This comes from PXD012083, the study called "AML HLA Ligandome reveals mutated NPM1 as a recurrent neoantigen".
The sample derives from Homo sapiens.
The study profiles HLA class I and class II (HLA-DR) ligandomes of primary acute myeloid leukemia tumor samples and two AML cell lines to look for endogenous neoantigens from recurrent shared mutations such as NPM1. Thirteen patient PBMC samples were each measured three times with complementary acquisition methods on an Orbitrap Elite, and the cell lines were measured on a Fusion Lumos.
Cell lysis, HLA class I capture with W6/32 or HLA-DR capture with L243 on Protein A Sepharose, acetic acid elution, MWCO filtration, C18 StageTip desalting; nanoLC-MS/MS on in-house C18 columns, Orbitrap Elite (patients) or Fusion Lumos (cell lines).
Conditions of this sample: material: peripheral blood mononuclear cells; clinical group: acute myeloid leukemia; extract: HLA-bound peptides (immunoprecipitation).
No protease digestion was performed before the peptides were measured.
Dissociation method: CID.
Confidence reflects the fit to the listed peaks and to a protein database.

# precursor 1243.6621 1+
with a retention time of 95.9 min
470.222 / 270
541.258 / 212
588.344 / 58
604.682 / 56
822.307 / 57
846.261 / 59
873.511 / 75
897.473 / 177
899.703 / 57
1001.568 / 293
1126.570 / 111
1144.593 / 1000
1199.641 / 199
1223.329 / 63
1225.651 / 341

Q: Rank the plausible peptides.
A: [+42.0106]-AEQVALSRTQV
How sure: 0.99
Not ruled out: none

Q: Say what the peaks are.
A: [(470.222, "b4"), (541.258, "b5"), (873.511, "y8"), (897.473, "b8"), (1001.568, "y9"), (1126.570, "b10"), (1225.651, "precursor-H2O")]

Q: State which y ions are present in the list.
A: y8 and y9.